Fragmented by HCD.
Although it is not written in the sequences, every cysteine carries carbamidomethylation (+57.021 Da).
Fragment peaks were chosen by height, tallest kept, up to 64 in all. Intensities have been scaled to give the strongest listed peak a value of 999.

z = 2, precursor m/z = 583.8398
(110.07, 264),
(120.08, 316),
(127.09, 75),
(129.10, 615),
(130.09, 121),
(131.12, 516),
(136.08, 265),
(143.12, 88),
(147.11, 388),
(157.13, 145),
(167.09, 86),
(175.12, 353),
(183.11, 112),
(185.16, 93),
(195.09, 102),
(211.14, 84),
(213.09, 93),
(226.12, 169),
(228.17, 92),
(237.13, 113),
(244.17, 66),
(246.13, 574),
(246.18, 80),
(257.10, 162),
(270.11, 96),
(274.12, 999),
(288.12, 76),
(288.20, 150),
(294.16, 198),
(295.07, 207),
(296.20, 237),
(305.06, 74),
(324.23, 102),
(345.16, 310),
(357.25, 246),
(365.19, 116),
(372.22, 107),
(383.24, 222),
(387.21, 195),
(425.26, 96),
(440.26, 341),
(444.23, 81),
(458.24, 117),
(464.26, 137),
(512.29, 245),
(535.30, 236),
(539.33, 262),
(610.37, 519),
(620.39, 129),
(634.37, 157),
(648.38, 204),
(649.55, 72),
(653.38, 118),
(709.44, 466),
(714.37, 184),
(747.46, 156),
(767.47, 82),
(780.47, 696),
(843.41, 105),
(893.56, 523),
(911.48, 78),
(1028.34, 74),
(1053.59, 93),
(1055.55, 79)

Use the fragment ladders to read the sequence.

The precursor appears at m/z 583.8398 with charge 2+; its neutral mass is 1165.665 Da.

For the y series, read from the C-terminus and start from water plus a proton (19.018):
y1 147.11: +128.09 = K
y2 246.18: +99.07 = V
y3 383.24: +137.06 = H
y4 440.26: +57.02 = G
y5 539.33: +99.07 = V
y6 610.37: +71.04 = A
y7 709.44: +99.07 = V
y8 780.47: +71.03 = A
y9 893.56: +113.09 = L/I
y10 1053.59: +160.03 = C(+57.02)
Mass difference, last y ion to MH+: 113.08 = L/I

Reading the b ions from the N-terminus, with a proton (1.007) as the start:
b2 274.12: +273.11 = tentatively C(+57.02) + L/I, or S + W, order unknown
b3 387.21: +113.09 = L/I
b4 458.24: +71.03 = A

matched_peptide = LCLAVAVGHVK; calculated_mass = 1165.664 Da. The steps do not tell L from I, so the letters chosen there are not shown by the ladders.

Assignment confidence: 99%
Matched peaks: 110.07 is imm. H, 129.10 is y1-18, 130.09 is y1-17, 147.11 is y1, 167.09 is int. GH-28, 195.09 is int. GH, 228.17 is y2-18, 237.13 is int. HV, 246.13 is a2, 246.18 is y2, 274.12 is b2, 294.16 is int. VGH, 345.16 is int. CLA, 365.19 is int. AVGH, 383.24 is y3, 387.21 is b3, 440.26 is y4, 444.23 is int. CLAV, 458.24 is b4, 539.33 is y5, 610.37 is y6, 709.44 is y7, 780.47 is y8, 893.56 is y9, 1053.59 is y10